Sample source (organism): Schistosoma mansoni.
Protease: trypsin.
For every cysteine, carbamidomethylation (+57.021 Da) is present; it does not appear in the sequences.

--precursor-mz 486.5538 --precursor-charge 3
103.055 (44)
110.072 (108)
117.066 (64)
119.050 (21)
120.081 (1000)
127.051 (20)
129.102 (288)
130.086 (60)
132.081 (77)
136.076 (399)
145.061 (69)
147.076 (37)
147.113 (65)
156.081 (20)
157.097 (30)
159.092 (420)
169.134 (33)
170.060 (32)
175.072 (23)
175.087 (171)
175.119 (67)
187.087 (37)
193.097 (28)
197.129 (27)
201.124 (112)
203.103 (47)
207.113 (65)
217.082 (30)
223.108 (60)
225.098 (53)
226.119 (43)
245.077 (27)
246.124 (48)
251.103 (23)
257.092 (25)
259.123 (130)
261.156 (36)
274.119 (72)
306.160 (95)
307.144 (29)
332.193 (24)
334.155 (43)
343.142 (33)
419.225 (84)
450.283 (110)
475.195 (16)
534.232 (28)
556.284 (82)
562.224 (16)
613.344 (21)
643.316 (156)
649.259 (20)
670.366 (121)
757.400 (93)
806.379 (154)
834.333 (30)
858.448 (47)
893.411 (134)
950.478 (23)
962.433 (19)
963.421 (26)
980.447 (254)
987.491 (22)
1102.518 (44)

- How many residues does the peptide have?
  Residue count: 13.

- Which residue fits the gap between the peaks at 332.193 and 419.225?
  Peak-to-peak difference 87.032; matches serine (S), residue mass 87.032.

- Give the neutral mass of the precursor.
  1456.640 Da, obtained as 3 × (m/z − 1.00728).

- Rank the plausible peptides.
  GSFWSSYSHSANK
P(correct): 99%

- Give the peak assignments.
  H immonium = 110.07 | a(2) = 117.07 | F immonium = 120.08 | b(2)-18 = 127.05 | y(1)-18 = 129.10 | y(1)-17 = 130.09 | Y immonium = 136.08 | b(2) = 145.06 | internal-SS-28 = 147.08 | y(1) = 147.11 | W immonium = 159.09 | internal-SS = 175.07 | internal-SY-28 = 223.11 | internal-SH = 225.10 | internal-SY = 251.10 | y(2) = 261.16 | b(3)-18 = 274.12 | internal-FW-28 = 306.16 | y(3) = 332.19 | internal-FW = 334.16 | y(4) = 419.23 | internal-SYSH = 475.20 | y(5) = 556.28 | y(6) = 643.32 | y(7) = 806.38 | y(8) = 893.41 | y(9)-18 = 962.43 | y(9)-17 = 963.42 | y(9) = 980.45

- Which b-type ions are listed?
  b2.

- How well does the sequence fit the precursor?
  The deviation from the calculated m/z of 486.5530 is +1.7 ppm.

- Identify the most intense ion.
  The peak at m/z 120.081 is F immonium: the immonium ion of phenylalanine.